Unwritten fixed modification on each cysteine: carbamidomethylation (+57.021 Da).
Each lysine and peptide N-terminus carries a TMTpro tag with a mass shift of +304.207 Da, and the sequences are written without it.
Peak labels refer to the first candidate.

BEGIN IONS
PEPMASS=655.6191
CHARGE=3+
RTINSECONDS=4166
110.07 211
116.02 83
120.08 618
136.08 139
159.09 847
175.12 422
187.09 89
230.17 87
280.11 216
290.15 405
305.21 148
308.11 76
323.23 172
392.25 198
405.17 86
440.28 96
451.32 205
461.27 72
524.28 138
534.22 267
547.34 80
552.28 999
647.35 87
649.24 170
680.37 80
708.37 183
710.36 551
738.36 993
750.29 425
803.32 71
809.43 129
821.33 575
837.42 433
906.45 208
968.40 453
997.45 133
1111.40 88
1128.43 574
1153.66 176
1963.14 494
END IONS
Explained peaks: F immonium = 120.08, W immonium = 159.09, y1 = 175.12, internal CF-28 = 280.11, y2 = 290.15, intact tag = 305.21, internal CF = 308.11, b1 = 392.25, y3 = 405.17, a2 = 524.28, y4 = 534.22, b2 = 552.28, y5 = 649.24, a3 = 710.36, b3 = 738.36, y6 = 750.29, y7-18 = 803.32, a4 = 809.43, y7 = 821.33, b4 = 837.42, y8 = 968.40, b5 = 997.45, y9-17 = 1111.40, y9 = 1128.43
Putative peptide: SCWVCFATDEDDR
Confidence: almost certain, 99%
Chemical formula: C76[13C]7H122N20[15N]2O29S2
Monoisotopic mass: 1963.8365 Da
Mass error: -0.5 ppm
Intensity explained: 79%
Bond coverage: 12 of 12
From protein: E3 ubiquitin-protein ligase MARCHF5 (Marchf5, B0BNF6)
Protein positions: 13-25
Species: Rattus norvegicus
Observed mass: 1963.835 Da
Order taken from the database: none

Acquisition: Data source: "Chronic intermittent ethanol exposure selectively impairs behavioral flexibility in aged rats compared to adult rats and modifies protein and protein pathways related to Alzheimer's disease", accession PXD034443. Sample from Rattus norvegicus. Proteolysis: trypsin. The instrument used was Q Exactive HF.